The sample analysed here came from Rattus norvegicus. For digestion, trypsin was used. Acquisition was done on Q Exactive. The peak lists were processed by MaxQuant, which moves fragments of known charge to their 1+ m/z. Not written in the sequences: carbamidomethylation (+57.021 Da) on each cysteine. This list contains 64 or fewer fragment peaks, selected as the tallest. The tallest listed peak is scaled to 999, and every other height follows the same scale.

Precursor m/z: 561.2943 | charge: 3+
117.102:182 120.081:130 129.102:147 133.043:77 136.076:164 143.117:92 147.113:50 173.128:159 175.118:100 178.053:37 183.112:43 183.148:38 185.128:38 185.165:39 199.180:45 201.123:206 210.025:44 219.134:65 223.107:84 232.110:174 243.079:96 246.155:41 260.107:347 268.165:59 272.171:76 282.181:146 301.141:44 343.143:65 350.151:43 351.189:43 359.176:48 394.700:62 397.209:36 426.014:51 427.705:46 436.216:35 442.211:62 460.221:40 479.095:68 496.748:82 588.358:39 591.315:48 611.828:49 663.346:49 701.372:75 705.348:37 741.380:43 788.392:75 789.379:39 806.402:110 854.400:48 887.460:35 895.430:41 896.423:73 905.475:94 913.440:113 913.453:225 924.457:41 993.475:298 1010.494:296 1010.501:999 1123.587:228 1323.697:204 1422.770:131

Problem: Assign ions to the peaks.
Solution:
- y1, 175.118
- y2, 272.171
- y6, 701.372
- y6²⁺, 351.189
- y8, 913.453
- y9, 1010.501
- y10, 1123.587
- y11²⁺, 611.828
- y12, 1323.697
- y13, 1422.770
- b2, 260.107
- b3, 359.176
- b4, 460.221
- y8-H2O, 895.430
- y8-NH3, 896.423
- y9-NH3, 993.475
- y9-H2O²⁺, 496.748
- b4-H2O, 442.211
- a2, 232.110
- int. VT-CO, 173.128
- int. VT-H2O, 183.112
- int. VT, 201.123
- Imm-C(cam), 133.043

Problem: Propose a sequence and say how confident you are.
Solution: VCVTVLPPDESGRPR
Match confidence: 0.99
Could also be: n/a